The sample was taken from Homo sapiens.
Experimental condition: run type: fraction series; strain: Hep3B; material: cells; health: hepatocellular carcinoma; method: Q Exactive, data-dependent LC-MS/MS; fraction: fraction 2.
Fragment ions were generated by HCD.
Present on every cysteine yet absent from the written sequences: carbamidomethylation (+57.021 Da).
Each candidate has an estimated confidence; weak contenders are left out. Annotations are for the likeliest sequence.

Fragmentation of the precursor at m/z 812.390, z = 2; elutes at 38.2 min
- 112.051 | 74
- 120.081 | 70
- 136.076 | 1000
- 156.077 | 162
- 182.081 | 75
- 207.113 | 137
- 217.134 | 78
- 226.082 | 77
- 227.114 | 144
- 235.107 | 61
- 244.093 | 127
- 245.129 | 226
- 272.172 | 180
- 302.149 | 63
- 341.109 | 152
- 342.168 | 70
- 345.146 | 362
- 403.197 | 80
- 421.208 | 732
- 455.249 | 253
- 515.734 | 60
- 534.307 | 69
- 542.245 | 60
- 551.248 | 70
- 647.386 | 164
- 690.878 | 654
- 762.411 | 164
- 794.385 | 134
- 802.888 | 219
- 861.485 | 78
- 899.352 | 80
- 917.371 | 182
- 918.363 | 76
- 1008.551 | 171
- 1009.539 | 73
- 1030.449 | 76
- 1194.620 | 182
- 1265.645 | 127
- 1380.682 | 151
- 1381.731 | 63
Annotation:
ion	m/z
y2	272.17
y4	534.31
y5	647.39
y6	762.41
y7	861.49
y8	1008.55
y10	1194.62
y11	1265.65
y12	1380.68
b2	244.09
b2-H2O	226.08
b3-H2O	341.11
immonium F	120.08
immonium Y	136.08
Suggested sequence: Q(+0.98)NDAGEFVDLYVPR
Confidence: medium
Other contenders: QN(+0.98)DAGEFVDLYVPR [very low]; QNDAGEFVDLYVPR as its M+1 isotope [very low]
Protein match: Small ribosomal subunit protein eS21 (RPS21, P63220)
Protein positions: 2-15
Observed mass: 1622.765 Da